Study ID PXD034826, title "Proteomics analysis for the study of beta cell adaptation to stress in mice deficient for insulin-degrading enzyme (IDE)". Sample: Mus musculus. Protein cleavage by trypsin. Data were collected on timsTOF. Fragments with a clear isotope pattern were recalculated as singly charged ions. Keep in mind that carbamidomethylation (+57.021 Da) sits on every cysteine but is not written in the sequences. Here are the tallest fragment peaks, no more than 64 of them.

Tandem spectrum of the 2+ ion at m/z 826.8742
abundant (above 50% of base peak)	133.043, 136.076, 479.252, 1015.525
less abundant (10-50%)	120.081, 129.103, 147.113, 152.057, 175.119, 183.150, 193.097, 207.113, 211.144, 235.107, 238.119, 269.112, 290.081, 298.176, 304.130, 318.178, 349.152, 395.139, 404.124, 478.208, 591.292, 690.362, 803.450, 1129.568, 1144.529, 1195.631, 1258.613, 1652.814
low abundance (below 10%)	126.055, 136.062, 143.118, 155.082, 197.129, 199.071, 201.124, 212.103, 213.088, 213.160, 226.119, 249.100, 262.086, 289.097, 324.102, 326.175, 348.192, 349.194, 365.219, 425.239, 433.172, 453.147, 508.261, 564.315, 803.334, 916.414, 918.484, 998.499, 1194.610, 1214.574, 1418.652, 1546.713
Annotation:
y1-H2O	129.103
imm(C(cam))	133.043
imm(Y)	136.076
y1	147.113
a2	207.113
b2	235.107
y3	318.178
b3	395.139
int(CEN)	404.124
int(PDIV)	425.239
int(YCE)	453.147
y4	478.208
y9(2+)	508.261
y5	591.292
y6	690.362
y7	803.450
y9-NH3	998.499
y9	1015.525
y10	1129.568
y11	1258.613
y12	1418.652
Potential peptides:
- AYCENPDIVLCGNK, near certain
Mods: only the fixed ones; Intensity explained: 47%; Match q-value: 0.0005; Taxon: Mus musculus; Precursor neutral mass: 1651.734 Da; Order not shown by the fragments: A1-Y2, P6-D7, G12-N13